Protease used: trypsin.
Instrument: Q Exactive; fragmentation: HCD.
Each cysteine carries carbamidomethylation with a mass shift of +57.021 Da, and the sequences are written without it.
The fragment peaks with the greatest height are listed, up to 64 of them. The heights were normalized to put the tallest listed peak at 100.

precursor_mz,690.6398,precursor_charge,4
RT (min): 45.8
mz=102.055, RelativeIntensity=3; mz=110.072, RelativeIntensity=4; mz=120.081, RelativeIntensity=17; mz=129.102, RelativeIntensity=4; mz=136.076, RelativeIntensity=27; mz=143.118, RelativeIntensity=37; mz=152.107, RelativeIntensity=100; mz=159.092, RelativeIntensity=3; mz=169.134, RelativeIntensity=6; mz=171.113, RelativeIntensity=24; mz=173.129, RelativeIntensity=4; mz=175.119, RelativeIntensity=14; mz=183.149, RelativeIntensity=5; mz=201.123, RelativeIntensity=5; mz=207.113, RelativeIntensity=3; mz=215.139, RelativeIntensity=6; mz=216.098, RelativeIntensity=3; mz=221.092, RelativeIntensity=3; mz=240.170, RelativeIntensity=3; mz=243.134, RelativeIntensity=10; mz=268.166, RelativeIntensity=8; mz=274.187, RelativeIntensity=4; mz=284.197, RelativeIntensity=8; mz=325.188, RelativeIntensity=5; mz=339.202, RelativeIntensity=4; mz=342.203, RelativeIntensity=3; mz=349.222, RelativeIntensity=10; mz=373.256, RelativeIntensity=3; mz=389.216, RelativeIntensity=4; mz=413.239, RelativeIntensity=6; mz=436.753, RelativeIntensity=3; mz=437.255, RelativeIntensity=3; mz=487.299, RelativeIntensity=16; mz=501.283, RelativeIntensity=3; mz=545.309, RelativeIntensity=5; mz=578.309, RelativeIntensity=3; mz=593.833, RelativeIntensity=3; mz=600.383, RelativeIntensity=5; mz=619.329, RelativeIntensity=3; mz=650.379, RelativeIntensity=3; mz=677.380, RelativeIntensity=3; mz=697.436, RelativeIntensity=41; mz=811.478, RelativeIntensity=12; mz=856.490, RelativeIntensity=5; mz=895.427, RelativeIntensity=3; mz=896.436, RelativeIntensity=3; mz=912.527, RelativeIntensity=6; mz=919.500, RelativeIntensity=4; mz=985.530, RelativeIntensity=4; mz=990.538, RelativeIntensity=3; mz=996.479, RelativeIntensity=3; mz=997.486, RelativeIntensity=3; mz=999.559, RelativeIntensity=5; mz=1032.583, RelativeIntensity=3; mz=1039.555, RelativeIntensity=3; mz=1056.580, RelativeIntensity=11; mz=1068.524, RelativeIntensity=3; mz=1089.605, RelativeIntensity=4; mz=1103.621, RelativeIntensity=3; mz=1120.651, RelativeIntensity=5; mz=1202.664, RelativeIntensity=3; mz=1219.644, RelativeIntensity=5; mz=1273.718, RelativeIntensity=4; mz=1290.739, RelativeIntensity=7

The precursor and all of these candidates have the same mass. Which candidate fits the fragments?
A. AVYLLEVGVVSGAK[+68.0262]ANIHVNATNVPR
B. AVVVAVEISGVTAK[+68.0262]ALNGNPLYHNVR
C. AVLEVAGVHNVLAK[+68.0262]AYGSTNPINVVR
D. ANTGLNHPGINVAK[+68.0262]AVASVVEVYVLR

Answer: C, AVLEVAGVHNVLAK[+68.0262]AYGSTNPINVVR.

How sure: 0.90
Fragment annotation:
102.06	immonium E
110.07	immonium H
136.08	immonium Y
143.12	a2
171.11	b2
175.12	y1
215.14	internal LE-CO
216.10	internal TN
221.09	internal YG
240.17	internal AK[+68.0262]-CO
243.13	internal LE
268.17	internal AK[+68.0262]
274.19	y2
284.20	b3
325.19	internal NPI
339.20	internal AK[+68.0262]A
342.20	internal VLE
349.22	y6++
373.26	y3
413.24	b4
487.30	y4
545.31	b11++
600.38	y5
697.44	y6
811.48	y7
912.53	y8
990.54	b10
999.56	y9
1039.56	y10-NH3
1056.58	y10
1089.61	b11
1219.64	y11
1273.72	b13